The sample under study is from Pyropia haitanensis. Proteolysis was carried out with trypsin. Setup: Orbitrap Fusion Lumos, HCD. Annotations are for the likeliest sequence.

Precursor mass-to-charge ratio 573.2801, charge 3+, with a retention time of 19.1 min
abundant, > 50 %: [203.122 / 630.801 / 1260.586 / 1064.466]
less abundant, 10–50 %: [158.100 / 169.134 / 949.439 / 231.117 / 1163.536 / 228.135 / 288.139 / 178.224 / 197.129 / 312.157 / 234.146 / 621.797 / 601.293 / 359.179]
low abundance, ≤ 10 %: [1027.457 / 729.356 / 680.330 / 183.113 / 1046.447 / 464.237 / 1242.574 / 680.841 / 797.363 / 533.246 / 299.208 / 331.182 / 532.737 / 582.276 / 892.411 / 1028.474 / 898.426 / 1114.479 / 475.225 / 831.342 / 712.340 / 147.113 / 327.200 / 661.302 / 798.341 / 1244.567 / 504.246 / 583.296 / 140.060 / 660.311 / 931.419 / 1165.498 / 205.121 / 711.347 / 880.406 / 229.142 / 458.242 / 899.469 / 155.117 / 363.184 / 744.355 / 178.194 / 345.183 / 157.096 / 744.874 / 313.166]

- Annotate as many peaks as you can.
  147.11 → y1+ +K
234.15 → y2+ +S
363.18 → y3+ +E
464.24 → y4+ +T
601.29 → y5+ +H
729.36 → y6+ +Q
892.41 → y7+ +Y
949.44 → y8+ +G
475.23 → y8++
1064.47 → y9+ +D
532.74 → y9++
1163.54 → y10+ +V
582.28 → y10++
1260.59 → y11+ +P
630.80 → y11++
680.33 → y12++ +V
744.36 → y14++ +GA
231.12 → b2+ +MV
288.14 → b3+ +G
359.18 → b4+ +A
458.24 → b5+ +V
345.18 → y3-H2O+
711.35 → y6-H2O+
712.34 → y6-NH3+
931.42 → y8-H2O+
1046.45 → y9-H2O+
1242.57 → y11-H2O+
621.80 → y11-H2O++
203.12 → a2+
331.18 → a4+
157.10 → int(VG)
169.13 → int(VP-CO)
197.13 → int(VP)
228.14 → int(VGA)
312.16 → int(PVD)
327.20 → int(VGAV)

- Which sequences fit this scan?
  MVGAVPVDGYQHTESK, probability 99%

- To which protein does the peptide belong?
  Uncharacterized protein (I4F81_006699, A0ACC3C1X9, Pyropia yezoensis), residues 172 to 187.